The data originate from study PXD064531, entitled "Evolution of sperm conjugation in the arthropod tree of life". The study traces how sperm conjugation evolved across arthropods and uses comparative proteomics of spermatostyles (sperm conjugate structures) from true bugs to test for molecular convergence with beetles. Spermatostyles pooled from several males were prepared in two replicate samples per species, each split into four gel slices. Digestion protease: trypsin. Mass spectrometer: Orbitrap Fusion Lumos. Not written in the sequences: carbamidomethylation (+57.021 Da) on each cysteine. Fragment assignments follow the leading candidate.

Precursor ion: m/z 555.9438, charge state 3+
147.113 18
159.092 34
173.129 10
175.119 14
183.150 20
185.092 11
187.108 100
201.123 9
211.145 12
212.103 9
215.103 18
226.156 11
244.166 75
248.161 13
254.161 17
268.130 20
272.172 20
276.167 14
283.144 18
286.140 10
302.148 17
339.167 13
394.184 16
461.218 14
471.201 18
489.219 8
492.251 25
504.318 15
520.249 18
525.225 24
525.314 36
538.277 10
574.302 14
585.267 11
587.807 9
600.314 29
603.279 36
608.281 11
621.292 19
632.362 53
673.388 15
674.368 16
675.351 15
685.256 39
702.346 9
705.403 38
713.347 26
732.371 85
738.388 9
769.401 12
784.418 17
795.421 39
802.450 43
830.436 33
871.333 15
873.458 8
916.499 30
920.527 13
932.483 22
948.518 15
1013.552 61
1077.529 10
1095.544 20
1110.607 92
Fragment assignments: {"y1": 147.113, "y2": 244.166, "y5": 574.302, "y6": 675.351, "y7": 732.371, "y9": 932.483, "y10": 1095.544, "b2": 215.103, "y2-18": 226.156, "a2": 187.108, "internal-PST-18": 268.130, "internal-PST": 286.140, "internal-PSTAYT": 621.292}
Candidates, best first: {"DVPSTAYTVGTCGIPK": "confident"}
PTMs: only the fixed ones; Molecular formula: C72H116N18O25S; Explained intensity: 28%; Cleavages seen: 8 of 15; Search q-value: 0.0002; Observed mass: 1664.810 Da
Probable co-eluting peptide: HAQGMCWYGVDITK (3+), giving y2 248.161, b4 394.184, b5 525.225, y6 632.362, b6 685.256, y7 795.421, b7 871.333